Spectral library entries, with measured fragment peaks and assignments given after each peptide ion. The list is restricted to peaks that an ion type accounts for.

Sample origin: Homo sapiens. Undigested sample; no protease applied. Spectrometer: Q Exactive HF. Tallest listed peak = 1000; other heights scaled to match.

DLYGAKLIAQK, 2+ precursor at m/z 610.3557
```
- 129.103   1000 = y(1)-H2O
- 136.076   694 = immonium Y
- 201.124   686 = a(2)
- 86.097   584 = immonium L/I
- 828.528   560 = y(8)
- 991.593   342 = y(9)
- 147.113   253 = y(1)
- 229.118   250 = b(2)
- 130.087   224 = y(1)-NH3
- 346.209   139 = y(3)
- 257.161   113 = y(2)-H2O
- 258.146   111 = y(2)-NH3
- 101.071   101 = immonium Q
- 700.474   100 = y(6)
- 572.377   93 = y(5)
- 496.296   74 = y(9) 2+
- 449.202   72 = b(4)
- 221.093   61 = int YG
```
Reliability: 99%

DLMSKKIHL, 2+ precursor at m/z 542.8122
```
- 201.124   1000 = a(2)
- 86.097   748 = immonium L/I
- 229.119   453 = b(2)
- 725.471   434 = y(6)
- 84.081   418 = immonium K-NH3
- 104.053   342 = immonium M
- 269.161   302 = y(2)
- 856.508   223 = y(7)
- 110.072   190 = immonium H
- 132.102   162 = y(1)
- 510.339   137 = y(4)
- 251.151   112 = y(2)-H2O
- 638.437   105 = y(5)
- 382.245   86 = y(3)
- 360.159   77 = b(3)
- 816.464   59 = b(7)
- 707.455   45 = y(6)-H2O
- 428.758   40 = y(7) 2+
- 507.341   39 = int KKIH
- 447.192   38 = b(4)
- 219.080   34 = int MS
- 475.269   33 = int MSKK
- 477.266   32 = b(8) 2+
- 344.230   28 = int SKK
- 211.108   27 = b(2)-H2O
```
Reliability: 99%

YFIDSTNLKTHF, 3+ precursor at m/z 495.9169
```
- 136.076   1000 = immonium Y
- 283.144   495 = a(2)
- 120.081   493 = immonium F
- 1062.518   170 = y(9)
- 233.165   147 = int FI-CO
- 229.119   109 = int ID
- 947.486   76 = y(8)
- 311.139   71 = b(2)
- 532.286   68 = y(4)
- 110.072   65 = immonium H
- 303.145   55 = y(2)
- 201.123   51 = int ID-CO
- 645.372   47 = y(5)
- 166.086   43 = y(1)
- 860.464   41 = y(7)
- 759.412   40 = y(6)
- 404.192   37 = y(3)
- 531.766   32 = y(9) 2+
- 261.160   31 = int FI
- 742.378   31 = y(6)-NH3
- 239.114   27 = int TH
```
Reliability: 99%